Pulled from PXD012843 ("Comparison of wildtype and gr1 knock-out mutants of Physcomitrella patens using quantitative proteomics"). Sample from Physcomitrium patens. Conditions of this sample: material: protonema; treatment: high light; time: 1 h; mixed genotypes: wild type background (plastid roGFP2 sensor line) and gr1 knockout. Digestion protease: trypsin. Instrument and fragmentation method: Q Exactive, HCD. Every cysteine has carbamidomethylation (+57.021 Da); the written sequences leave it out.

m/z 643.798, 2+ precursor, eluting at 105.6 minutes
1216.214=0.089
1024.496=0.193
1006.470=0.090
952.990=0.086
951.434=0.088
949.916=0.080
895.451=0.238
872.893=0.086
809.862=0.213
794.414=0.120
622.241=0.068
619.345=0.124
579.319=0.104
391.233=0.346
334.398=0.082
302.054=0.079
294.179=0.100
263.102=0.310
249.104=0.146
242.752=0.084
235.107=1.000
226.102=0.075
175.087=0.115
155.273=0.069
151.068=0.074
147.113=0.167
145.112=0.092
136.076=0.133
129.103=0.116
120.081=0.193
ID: DFETSQSTPFK, probability 0.99
Chemical formula: C57H83N13O21
Calculated mass: 1285.5826 Da
Share of listed intensity explained: 58%
Bond coverage: 6 of 10
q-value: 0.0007
Measured neutral mass: 1285.581 Da
Marked peaks: F immonium 120.081, y1-18 129.103, y1 147.113, a2 235.107, b2 263.102, y2 294.179, y3 391.233, y5 579.319, y8 895.451, y9 1024.496